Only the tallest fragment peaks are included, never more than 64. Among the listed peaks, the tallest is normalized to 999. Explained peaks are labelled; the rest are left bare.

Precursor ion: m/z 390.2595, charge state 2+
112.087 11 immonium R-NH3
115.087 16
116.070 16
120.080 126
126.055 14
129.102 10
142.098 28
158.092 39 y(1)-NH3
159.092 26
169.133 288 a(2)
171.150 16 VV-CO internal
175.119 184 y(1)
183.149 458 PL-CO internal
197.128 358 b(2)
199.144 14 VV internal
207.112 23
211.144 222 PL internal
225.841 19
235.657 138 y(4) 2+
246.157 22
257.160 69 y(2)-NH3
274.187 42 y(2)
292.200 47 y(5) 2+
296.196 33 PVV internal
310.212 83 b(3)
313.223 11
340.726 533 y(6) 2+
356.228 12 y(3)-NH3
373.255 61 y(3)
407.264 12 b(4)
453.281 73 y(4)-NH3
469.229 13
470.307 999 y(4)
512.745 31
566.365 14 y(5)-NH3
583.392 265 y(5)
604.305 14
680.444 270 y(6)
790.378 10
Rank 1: VPLPVVR, 99%
Modifications: none
Formula: C37H66N10O8
Theoretical neutral mass: 778.5065 Da
Error: -2.6 ppm
Share of listed intensity explained: 92%
Bond coverage: 6 of 6
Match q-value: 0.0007
Taxon: Homo sapiens
Measured neutral mass: 778.504 Da
Termini: one end was not made by the enzyme
Order not fixed by the main ion series: none

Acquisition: Species of origin: Homo sapiens. Sample details: strain: Expi293F; material: purified recombinant PBAF complex bound to acetylated nucleosome; treatment: DSS cross-linking with ADP-BeF3. Proteins were cut into peptides with trypsin. The instrument was Q Exactive, and the fragmentation method was HCD.